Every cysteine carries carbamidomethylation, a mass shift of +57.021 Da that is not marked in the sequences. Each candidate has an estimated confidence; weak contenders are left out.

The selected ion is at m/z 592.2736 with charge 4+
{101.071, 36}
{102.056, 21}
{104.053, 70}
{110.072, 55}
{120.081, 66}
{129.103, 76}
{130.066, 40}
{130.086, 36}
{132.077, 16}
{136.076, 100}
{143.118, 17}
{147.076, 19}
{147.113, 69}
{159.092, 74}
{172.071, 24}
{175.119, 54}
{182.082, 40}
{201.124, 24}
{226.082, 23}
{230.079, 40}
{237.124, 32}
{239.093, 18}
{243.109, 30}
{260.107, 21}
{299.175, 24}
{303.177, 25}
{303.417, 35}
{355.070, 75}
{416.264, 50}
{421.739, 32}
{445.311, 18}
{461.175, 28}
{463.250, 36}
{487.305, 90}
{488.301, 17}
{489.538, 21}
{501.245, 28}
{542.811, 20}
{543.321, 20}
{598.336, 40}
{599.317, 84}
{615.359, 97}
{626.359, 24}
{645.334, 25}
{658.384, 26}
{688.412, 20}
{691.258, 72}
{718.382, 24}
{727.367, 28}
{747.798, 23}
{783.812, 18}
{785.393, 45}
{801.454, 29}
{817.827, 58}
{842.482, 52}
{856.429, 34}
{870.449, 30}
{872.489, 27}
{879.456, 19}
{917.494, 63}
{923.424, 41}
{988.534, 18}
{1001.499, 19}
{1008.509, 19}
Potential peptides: {"NQALNTDNYGHDLASVQALQR with a calcium ion in place of two protons (+37.947 Da) (unlocalised)": "40%"}
Peaks accounted for: immonium Q at 101.07; immonium H at 110.07; immonium Y at 136.08; y_1 at 175.12; b_2-NH3 at 226.08; b_2 at 243.11; y_2 at 303.18; y_3 at 416.26; y_4 at 487.31; y_5-NH3 at 598.34; y_5 at 615.36; b_12++ at 691.26; b_13++ at 747.80; y_7 at 801.45; b_15-H2O++ at 817.83; y_8 at 872.49

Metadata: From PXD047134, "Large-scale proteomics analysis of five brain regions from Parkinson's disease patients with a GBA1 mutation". The sample comes from Homo sapiens. Conditions of this sample: material: brain tissue; clinical group: idiopathic Parkinson's disease. Proteolysis: trypsin. Acquisition: HCD on Q Exactive HF.